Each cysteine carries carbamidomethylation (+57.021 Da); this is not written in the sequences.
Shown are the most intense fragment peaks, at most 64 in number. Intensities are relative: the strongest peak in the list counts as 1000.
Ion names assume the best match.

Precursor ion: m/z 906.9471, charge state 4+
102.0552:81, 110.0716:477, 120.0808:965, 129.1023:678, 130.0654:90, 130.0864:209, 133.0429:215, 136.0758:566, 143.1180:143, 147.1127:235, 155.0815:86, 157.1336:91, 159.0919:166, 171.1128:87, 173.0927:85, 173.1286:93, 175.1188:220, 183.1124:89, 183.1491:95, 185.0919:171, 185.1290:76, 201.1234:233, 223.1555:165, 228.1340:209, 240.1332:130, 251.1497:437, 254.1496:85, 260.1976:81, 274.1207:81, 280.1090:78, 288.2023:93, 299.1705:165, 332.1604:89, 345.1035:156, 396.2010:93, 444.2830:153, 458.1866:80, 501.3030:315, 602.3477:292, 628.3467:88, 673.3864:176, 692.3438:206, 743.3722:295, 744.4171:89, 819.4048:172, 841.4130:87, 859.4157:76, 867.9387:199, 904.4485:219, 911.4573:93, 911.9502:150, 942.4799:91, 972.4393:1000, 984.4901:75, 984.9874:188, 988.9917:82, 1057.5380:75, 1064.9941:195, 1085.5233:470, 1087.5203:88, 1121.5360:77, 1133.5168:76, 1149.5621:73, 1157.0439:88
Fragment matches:
972.4393 b9
120.0808 immonium F
129.1023 y1-H2O
136.0758 immonium Y
110.0716 immonium H
1085.5233 b10
251.1497 b2
501.3030 y5
743.3722 b6
602.3477 y6
147.1127 y1
201.1234 int SI
904.4485 y9
133.0429 immonium C(cam)
228.1340 int IN
130.0864 y1-NH3
692.3438 b13++
867.9387 y15++
1064.9941 y18++
984.9874 y17++
673.3864 y7
819.4048 y14++
185.0919 int SP
159.0919 immonium W
223.1555 a2
299.1705 int INA
345.1035 int DGGD
444.2830 y4
911.4573 y16++
173.1286 int SI-CO
396.2010 b3-H2O
157.1336 int AL-CO
942.4799 y25+++
183.1124 int SI-H2O
332.1604 int FSP
744.4171 y8
628.3467 b5
1157.0439 y20++
155.0815 int GP
173.0927 int AT
260.1976 y2
274.1207 int LC
1121.5360 y19++
185.1290 int AL
859.4157 y15-NH3++
Hits:
1. HLYTLDGGDIINALCFSPN[Deamidated]RYWLCAATGPSIK (prob. 0.99)
Mods: deamidation on N19
Chemical formula: C163H246N42O48S2
Error: +1.4 ppm
Backbone bonds with an ion: 21 of 31
Species: Homo sapiens
Order not fixed by the main ion series: H1-L2, Y3-L5, G8-D9, I11-N12, N19-L23, P29-S30

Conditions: Source species: Homo sapiens. Recorded for this sample: material: fibroblast cells; treatment: interleukin 1-beta; extract: nuclear protein fraction; method: data-dependent LC-MS/MS, Q Exactive, label-free. Protease: trypsin. Fragmentation was done with HCD.